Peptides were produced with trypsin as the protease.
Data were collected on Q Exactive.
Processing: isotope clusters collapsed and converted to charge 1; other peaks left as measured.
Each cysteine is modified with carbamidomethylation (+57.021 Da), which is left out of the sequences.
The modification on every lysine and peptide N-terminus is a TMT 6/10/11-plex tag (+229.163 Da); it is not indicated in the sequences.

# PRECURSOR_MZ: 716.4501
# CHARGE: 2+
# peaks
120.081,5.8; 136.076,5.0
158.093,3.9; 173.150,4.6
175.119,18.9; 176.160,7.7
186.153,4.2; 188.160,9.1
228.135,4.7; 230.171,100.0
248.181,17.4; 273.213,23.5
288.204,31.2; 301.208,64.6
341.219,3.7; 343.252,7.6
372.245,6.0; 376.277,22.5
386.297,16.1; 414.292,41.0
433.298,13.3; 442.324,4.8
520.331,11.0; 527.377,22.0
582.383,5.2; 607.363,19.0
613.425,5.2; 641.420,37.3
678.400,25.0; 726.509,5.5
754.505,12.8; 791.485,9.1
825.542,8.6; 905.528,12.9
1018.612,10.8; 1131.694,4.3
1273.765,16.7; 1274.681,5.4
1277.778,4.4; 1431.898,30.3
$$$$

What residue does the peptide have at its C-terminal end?
Lysine (K)

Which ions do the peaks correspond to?
376.277 is y1 +K | 433.298 is y2 +G | 520.331 is y3 +S | 607.363 is y4 +S | 678.400 is y5 +A | 791.485 is y6 +I | 905.528 is y7 +N | 1018.612 is y8 +L | 1131.694 is y9 +L | 301.208 is b1 +A | 414.292 is b2 +L | 527.377 is b3 +L | 641.420 is b4 +N | 754.505 is b5 +I | 825.542 is b6 +A | 273.213 is a1 | 386.297 is a2 | 613.425 is a4 | 726.509 is a5 | 1431.898 is precursor | 228.135 is int. LN | 341.219 is int. LLN | 230.171 is tag ion

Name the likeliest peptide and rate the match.
ALLNIASSGK (99%)

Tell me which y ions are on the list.
y1, y2, y3, y4, y5, y6, y7, y8 and y9.

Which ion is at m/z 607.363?
The signal at m/z 607.363 corresponds to y4, namely the last 4 residues (SSGK), charge 1+.